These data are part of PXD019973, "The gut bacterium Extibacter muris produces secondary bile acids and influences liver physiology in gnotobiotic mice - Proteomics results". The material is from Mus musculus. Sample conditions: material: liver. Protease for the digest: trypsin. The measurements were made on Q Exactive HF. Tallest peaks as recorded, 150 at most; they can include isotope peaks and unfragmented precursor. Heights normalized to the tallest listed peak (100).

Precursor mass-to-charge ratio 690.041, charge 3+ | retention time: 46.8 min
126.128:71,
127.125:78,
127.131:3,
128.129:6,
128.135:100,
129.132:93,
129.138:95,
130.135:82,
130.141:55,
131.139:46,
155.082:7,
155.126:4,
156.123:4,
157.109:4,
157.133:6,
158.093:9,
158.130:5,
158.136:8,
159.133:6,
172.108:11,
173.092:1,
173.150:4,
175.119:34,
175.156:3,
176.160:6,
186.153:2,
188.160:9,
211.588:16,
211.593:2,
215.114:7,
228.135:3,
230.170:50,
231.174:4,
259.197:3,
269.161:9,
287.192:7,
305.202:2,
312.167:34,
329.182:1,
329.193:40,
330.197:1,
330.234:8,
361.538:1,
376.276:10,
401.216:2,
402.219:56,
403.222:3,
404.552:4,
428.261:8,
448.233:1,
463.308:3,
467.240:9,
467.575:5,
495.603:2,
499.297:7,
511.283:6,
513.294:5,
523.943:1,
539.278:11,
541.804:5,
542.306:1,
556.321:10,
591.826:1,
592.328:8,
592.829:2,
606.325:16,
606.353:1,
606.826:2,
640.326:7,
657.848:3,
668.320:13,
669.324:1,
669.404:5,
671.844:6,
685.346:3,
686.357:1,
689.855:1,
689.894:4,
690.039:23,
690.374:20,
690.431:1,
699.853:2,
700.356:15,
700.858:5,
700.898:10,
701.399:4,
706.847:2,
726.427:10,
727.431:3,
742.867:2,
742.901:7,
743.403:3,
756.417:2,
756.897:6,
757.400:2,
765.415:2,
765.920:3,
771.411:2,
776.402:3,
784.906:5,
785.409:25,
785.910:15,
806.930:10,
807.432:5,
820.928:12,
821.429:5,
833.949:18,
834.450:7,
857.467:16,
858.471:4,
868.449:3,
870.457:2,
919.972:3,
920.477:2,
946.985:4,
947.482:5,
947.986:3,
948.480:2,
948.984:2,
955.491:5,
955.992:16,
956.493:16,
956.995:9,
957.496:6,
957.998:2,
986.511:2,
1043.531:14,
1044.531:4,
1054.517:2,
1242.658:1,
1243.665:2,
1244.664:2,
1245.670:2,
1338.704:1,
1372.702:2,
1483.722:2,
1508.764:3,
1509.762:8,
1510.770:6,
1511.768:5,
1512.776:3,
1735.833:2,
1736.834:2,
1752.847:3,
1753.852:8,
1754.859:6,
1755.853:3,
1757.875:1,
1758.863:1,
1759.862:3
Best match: (tmt)-GDHEK(tmt)GEMGLGAVPGR
P(correct): 99%
Mods: a TMT 6/10/11-plex tag on the N-terminus and a TMT 6/10/11-plex tag on K5; Monoisotopic mass: 2067.0937 Da; Intensity explained: 77%; Bonds covered: 14 of 15; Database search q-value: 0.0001; Species: Mus musculus
Peaks accounted for: 126.128 is reporter ion, 127.125 is reporter ion, 127.131 is reporter ion, 128.129 is reporter ion, 128.135 is reporter ion, 129.132 is reporter ion, 129.138 is reporter ion, 130.135 is reporter ion, 130.141 is reporter ion, 131.139 is reporter ion, 155.082 is internal PG, 157.109 is y(1)-H2O, 158.093 is y(1)-NH3, 175.119 is y(1), 215.114 is y(2)-NH3, 228.135 is internal GLG, 230.170 is intact tag, 231.174 is intact tag iso1, 259.197 is a(1), 287.192 is b(1), 312.167 is y(3)-NH3, 329.193 is y(3), 330.197 is y(3) iso1, 402.219 is b(2), 403.222 is b(2) iso1, 428.261 is y(4), 499.297 is y(5), 511.283 is a(3), 513.294 is b(5)(2+), 539.278 is b(3), 541.804 is b(6)(2+), 542.306 is b(6)(2+) iso1, 556.321 is y(6), 606.325 is b(7)(2+), 606.826 is b(7)(2+) iso1, 640.326 is a(4), 668.320 is b(4), 669.324 is b(4) iso1, 669.404 is y(7), 671.844 is b(8)(2+), 690.039 is p(3+), 690.374 is p(3+) iso1, 700.356 is b(9)(2+), 700.858 is b(9)(2+) iso1, 700.898 is y(12)(2+), 701.399 is y(12)(2+) iso1, 726.427 is y(8), 727.431 is y(8) iso1, 756.417 is y(13)-H2O(2+), 756.897 is b(10)(2+), 757.400 is b(10)(2+) iso1, 765.415 is y(13)(2+), 776.402 is b(11)-H2O(2+), 785.409 is b(11)(2+), 785.910 is b(11)(2+) iso1, 820.928 is b(12)(2+), 821.429 is b(12)(2+) iso1, 833.949 is y(14)(2+), 834.450 is y(14)(2+) iso1, 857.467 is y(9), 858.471 is y(9) iso1, 870.457 is b(13)(2+), 986.511 is y(10), 1043.531 is y(11), 1044.531 is y(11) iso1